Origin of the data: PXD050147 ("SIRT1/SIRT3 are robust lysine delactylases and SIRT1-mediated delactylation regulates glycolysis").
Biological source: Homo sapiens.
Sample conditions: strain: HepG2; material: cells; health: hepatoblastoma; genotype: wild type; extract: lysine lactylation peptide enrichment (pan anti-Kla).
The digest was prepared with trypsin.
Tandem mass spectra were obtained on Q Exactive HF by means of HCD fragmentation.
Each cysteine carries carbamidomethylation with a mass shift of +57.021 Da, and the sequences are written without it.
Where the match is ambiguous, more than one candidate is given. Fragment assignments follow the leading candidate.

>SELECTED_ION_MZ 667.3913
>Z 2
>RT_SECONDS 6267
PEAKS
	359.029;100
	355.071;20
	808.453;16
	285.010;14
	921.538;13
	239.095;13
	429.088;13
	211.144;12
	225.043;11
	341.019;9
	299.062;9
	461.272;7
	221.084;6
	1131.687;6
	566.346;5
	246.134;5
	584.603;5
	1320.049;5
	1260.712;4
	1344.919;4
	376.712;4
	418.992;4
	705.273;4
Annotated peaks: 461.272 is y_3 +K(+72.02)NK | 808.453 is y_6 +SFL | 921.538 is y_7 +L | 1131.687 is y_9 +PL | 566.346 is y_9 2+
Match: TTPLLSFLK(+72.02)NK (outside chance)